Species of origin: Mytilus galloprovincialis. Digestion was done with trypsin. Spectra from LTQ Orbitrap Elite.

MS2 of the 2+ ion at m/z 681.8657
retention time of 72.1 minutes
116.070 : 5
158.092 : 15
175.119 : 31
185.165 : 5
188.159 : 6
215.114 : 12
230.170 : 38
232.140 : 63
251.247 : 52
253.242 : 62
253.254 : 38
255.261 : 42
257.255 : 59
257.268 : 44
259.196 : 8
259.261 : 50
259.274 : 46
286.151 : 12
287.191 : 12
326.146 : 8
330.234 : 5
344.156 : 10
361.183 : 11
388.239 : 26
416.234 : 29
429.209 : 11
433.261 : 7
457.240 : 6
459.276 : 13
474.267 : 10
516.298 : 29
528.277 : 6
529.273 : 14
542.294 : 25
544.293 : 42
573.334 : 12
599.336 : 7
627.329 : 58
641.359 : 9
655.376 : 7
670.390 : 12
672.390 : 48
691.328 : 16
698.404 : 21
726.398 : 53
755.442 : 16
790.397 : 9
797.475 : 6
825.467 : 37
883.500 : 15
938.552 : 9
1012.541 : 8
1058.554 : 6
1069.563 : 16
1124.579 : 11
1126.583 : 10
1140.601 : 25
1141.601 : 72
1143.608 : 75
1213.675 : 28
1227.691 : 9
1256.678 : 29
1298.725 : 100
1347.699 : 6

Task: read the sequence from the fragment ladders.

With a charge of 2+, the precursor at m/z 681.8657 amounts to 1361.717 Da as a neutral molecule.

Reading from the C-terminal end, the y series starts at water plus a proton (19.018):
y1 175.119: +156.101 = R
y2 232.140: +57.021 = G
y3 361.183: +129.043 = E
y4 474.267: +113.084 = L/I
y5 573.334: +99.067 = V
What remains between the final y ion and the whole peptide (MH+)? 789.39 = residues not identified by this step

b series, read from the N-terminus, starting from a proton (1.007):
b1 287.191: +286.184 = G with the terminal +229.16
b2 416.234: +129.043 = E
b3 544.293: +128.059 = Q
b4 691.328: +147.035 = M(+15.99)
b5 790.397: +99.069 = V

Answer: the peptide is [TMT6plex]-GEQM[Oxidation]VVIEGR, with calculated mass 1361.718 Da. Caveat: nothing in these steps tells L from I.

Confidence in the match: 99%
Fragment assignments:
158.092: y1-NH3
175.119: y1
215.114: y2-NH3
230.170: cleaved tag
232.140: y2
259.196: a1
287.191: b1
344.156: y3-NH3
361.183: y3
388.239: a2
416.234: b2
457.240: y4-NH3
474.267: y4
516.298: a3
544.293: b3
573.334: y5
627.329: b4-CH4SO
655.376: y6-NH3
691.328: b4
726.398: b5-CH4SO
755.442: y7-CH4SO
790.397: b5
825.467: b6-CH4SO
883.500: y8-CH4SO
938.552: b7-CH4SO
1012.541: y9-CH4SO